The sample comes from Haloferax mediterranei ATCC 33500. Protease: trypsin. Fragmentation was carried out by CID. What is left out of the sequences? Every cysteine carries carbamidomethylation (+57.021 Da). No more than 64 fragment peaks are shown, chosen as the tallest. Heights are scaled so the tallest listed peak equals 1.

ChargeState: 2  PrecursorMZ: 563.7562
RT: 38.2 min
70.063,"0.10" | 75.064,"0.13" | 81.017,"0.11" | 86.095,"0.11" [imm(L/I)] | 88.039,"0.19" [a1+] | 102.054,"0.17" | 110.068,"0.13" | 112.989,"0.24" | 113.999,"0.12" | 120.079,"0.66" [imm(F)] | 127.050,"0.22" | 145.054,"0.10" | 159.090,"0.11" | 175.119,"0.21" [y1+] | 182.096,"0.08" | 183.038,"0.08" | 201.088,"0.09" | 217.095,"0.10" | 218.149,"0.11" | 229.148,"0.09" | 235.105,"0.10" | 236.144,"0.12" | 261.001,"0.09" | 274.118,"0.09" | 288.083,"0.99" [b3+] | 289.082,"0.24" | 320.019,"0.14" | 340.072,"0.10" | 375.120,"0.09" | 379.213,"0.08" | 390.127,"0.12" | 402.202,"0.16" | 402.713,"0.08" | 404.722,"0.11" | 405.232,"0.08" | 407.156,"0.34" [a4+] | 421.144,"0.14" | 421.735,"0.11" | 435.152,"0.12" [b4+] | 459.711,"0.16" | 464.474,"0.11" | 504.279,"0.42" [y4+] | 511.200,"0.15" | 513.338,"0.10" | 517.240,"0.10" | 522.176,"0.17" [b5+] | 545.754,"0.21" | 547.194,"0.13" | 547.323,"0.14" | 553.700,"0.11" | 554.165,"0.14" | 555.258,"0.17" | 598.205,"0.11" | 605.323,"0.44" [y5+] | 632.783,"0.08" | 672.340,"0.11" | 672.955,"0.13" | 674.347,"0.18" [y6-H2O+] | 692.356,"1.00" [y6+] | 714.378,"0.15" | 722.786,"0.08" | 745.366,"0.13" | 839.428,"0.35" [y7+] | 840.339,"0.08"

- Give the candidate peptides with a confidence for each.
  DGDFSTTLDR 0.99

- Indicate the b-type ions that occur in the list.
  b3, b4 and b5.

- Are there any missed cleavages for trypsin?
  No missed cleavages.

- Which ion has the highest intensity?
  Ion: y6+. m/z: 692.356. Corresponds to the last 6 residues (STTLDR), charge 1+.